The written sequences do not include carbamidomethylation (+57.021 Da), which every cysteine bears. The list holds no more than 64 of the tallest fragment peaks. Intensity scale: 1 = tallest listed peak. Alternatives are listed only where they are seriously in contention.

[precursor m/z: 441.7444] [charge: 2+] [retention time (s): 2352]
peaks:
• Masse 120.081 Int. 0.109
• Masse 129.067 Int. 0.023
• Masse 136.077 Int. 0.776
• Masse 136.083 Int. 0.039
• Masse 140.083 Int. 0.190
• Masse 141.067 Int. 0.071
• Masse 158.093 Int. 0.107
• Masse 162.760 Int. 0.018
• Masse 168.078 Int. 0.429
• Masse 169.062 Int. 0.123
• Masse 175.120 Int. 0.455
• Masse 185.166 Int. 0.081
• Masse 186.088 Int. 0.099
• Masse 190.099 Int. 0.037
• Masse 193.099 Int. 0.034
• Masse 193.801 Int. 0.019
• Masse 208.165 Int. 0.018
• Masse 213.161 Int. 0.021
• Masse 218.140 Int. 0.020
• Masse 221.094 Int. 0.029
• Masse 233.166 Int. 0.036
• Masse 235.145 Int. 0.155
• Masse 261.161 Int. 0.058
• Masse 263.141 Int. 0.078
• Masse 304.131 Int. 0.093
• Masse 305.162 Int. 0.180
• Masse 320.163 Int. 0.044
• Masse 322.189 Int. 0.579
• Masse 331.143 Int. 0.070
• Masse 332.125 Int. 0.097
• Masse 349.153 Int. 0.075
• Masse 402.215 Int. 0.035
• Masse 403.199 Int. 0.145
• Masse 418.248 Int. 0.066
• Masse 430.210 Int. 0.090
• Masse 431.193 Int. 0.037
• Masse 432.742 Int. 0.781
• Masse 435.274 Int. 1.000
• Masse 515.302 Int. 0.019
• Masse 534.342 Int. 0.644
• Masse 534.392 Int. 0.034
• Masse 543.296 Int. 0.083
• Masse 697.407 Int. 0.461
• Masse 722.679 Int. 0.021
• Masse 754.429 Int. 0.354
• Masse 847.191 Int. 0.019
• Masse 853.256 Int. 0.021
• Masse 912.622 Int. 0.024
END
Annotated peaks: 435.274 is y3 | 432.742 is prec-H2O++ | 136.077 is Y immonium | 534.342 is y4 | 322.189 is y2 | 697.407 is y5 | 175.120 is y1 | 168.078 is b2-H2O | 754.429 is y6 | 305.162 is y2-NH3 | 235.145 is int YV-CO | 169.062 is b2-NH3 | 120.081 is F immonium | 158.093 is a2 | 186.088 is b2 | 332.125 is b3-NH3 | 430.210 is b4-H2O | 543.296 is b5-H2O | 185.166 is int VI-CO | 263.141 is int YV | 349.153 is b3 | 331.143 is b3-H2O | 418.248 is y3-NH3 | 261.161 is int IF | 320.163 is int GYV | 431.193 is b4-NH3 | 233.166 is int IF-CO | 193.099 is int GY-CO | 221.094 is int GY | 213.161 is int VI
Peptide candidates:
1. QGYVIFR, probability 0.99
Chemical formula: C42H63N11O10
Calculated mass: 881.4759 Da
Protein: Ribosomal protein L15 (LOC113505787, A0A7E5WU94)
Protein positions: 57-63
Observed mass: 881.474 Da
Residues the ladder does not order: none

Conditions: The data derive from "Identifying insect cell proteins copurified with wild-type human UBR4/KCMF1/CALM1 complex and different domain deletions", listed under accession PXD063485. The sample was taken from Trichoplusia ni. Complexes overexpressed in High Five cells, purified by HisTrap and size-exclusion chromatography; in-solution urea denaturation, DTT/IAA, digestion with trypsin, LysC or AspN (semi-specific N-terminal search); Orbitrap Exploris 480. Sample conditions: strain: High Five cells; material: purified recombinant human UBR4/KCMF1/CALM1 complex with copurified insect proteins; extract: HisTrap affinity and size-exclusion purification. Cleavage enzyme: trypsin. Tandem mass spectra were obtained on Orbitrap Exploris 480 by means of HCD fragmentation.